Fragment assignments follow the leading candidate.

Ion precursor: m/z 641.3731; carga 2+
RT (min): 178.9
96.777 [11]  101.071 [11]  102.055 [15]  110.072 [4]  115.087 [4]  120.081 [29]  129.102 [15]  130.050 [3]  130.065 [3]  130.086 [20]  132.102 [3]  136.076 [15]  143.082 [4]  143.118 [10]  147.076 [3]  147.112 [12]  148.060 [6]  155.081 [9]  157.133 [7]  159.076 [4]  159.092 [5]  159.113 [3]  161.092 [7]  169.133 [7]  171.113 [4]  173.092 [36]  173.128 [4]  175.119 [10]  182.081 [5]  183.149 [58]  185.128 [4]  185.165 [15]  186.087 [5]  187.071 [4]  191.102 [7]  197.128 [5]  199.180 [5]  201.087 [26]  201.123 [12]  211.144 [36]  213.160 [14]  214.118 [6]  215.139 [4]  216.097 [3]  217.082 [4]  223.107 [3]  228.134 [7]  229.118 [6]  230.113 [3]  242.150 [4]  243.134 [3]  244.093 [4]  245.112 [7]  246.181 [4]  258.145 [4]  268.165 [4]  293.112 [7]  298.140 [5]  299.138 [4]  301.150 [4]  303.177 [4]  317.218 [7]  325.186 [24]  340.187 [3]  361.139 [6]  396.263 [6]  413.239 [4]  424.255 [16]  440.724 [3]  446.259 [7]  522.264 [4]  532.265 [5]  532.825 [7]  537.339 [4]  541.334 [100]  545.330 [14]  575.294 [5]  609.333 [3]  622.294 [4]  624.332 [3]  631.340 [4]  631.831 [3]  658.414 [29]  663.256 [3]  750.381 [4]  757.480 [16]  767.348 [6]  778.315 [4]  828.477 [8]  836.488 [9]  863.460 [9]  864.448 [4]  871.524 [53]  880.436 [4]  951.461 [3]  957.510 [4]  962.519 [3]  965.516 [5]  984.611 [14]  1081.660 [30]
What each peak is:
mz,ion
102.055,E immonium
129.102,y1-H2O+
130.086,y1-NH3+
147.112,y1+
173.092,a2+
201.087,b2+
246.181,y2+
298.140,b3+
317.218,y3+
325.186,internal PLN
340.187,internal EPL
413.239,internal IVEA
424.255,internal PLNV
446.259,y4+
532.825,y10-NH3++
537.339,internal PLNVI
541.334,y10++
545.330,y5+
624.332,b6+
658.414,y6+
757.480,y7+
836.488,b8+
871.524,y8+
984.611,y9+
1081.660,y10+
Candidate: AEPLNVIVEAVK [0.99]
Modified residues: none | Monoisotopic mass: 1280.7340 Da | Intensity explained: 47% | Bonds covered: 10 of 11 | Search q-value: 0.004

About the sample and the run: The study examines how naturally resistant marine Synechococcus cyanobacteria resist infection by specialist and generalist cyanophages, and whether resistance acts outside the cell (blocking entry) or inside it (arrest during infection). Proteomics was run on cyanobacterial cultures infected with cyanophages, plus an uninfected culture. Conditions of this sample: organism: Synechococcus; treatment: cyanophage infection. Peptides were generated by digestion with trypsin. Acquisition details: instrument Q Exactive, fragmentation HCD.